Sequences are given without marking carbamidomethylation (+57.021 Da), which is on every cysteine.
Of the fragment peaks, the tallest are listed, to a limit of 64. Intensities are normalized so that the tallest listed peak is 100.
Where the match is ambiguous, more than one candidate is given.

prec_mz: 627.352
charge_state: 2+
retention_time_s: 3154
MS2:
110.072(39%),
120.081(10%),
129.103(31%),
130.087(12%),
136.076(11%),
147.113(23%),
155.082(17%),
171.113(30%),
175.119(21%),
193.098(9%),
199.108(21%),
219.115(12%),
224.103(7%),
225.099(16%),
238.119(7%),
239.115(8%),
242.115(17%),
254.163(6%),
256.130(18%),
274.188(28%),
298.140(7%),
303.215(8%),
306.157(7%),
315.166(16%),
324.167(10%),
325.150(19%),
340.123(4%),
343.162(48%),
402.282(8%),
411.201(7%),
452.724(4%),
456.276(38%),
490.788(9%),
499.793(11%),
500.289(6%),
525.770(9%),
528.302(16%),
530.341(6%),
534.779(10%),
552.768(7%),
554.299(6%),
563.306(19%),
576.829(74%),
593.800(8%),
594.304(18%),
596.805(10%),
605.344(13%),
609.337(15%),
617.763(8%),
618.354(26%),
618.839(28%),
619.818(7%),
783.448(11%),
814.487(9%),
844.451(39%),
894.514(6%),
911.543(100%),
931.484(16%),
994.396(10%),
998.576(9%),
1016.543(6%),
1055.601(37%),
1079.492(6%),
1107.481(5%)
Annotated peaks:
147.113 → y1 +K
303.215 → y2 +R
402.282 → y3 +V
530.341 → y4 +Q
814.487 → y7 +GNL
911.543 → y8 +P
456.276 → y8++
998.576 → y9 +S
499.793 → y9++
1055.601 → y10 +G
528.302 → y10++
576.829 → y11++ +P
199.108 → b2 +TP
256.130 → b3 +G
343.162 → b4 +S
554.299 → b11++
129.103 → y1-H2O
130.087 → y1-NH3
894.514 → y8-NH3
490.788 → y9-H2O++
238.119 → b3-H2O
325.150 → b4-H2O
171.113 → a2
315.166 → a4
618.354 → precursor-H2O++
618.839 → precursor-NH3++
155.082 → int(PG)
224.103 → int(PGS-H2O)
242.115 → int(PGS)
609.337 → int(PGNLQV)
Sequence: TPGSPGNLQVRK
How sure: 0.99
Modifications: none
Matched intensity: 62%
Order not shown by the fragments: G6-L8

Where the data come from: The sample was prepared from Homo sapiens. Recorded for this sample: material: cells; extract: HLA class I bound peptides (immunoprecipitation); fraction: SCX fraction 2. Fragmentation was done with HCD.